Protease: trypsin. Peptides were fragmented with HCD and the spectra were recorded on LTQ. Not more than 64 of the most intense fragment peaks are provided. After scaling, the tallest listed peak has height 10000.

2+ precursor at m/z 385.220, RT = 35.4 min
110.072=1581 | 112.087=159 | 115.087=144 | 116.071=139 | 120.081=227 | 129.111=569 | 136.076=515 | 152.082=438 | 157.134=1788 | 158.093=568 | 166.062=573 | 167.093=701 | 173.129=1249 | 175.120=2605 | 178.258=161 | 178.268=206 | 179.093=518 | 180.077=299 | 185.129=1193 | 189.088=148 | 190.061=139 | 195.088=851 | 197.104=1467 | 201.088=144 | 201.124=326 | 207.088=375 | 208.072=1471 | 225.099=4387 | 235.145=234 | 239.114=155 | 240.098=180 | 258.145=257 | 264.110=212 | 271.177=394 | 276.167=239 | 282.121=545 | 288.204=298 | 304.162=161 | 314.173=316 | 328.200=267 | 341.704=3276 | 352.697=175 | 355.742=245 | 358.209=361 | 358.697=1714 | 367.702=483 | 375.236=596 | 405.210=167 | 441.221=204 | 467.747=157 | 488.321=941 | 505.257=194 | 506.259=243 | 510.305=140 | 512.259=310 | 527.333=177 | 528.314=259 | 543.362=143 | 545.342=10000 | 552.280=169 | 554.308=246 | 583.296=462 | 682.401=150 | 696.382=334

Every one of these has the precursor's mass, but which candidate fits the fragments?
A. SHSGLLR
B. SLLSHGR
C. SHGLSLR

Answer C: SHGLSLR. b and y ions with a match: 6 for A, 4 for B and 9 for C.

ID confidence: near certain
Marked peaks: 175.120 y_1, 288.204 y_2, 375.236 y_3, 488.321 y_4, 545.342 y_5, 682.401 y_6, 341.704 y_6(2+), 225.099 b_2, 282.121 b_3, 158.093 y_1-NH3, 271.177 y_2-NH3, 358.209 y_3-NH3, 527.333 y_5-H2O, 528.314 y_5-NH3, 207.088 b_2-H2O, 264.110 b_3-H2O, 197.104 a_2, 167.093 int. HG-CO, 173.129 int. LS-CO, 195.088 int. HG, 201.124 int. LS, 258.145 int. GLS, 110.072 imm H, 112.087 imm R-NH3